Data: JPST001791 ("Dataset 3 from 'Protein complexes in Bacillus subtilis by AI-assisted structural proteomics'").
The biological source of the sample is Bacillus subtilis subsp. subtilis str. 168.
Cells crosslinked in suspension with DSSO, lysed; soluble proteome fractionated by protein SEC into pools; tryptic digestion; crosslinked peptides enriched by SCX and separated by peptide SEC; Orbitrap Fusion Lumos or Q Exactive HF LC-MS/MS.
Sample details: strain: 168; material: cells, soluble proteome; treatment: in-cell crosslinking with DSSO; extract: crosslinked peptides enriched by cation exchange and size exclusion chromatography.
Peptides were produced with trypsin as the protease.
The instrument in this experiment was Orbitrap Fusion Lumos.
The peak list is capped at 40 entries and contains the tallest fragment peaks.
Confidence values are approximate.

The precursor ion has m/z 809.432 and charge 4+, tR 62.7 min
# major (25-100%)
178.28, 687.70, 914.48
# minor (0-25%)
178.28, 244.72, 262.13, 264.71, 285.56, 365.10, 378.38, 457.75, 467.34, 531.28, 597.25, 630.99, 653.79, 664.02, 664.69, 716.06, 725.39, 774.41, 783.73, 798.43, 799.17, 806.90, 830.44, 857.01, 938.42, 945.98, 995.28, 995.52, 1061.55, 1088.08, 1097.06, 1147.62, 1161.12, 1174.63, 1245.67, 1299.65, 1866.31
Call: IREVDALTGEILGDRDHVAIFPASHFVTR (0.60); alternatively none of these (0.40)
What each peak is:
914.48: y8+
457.75: y8++
1061.55: y9+
531.28: y9++
1174.63: y10+
1245.67: y11+
945.98: b17++
630.99: b17+++
995.52: b18++
664.02: b18+++
687.70: b19+++
725.39: b20+++
1161.12: b21++
774.41: b21+++
830.44: b23+++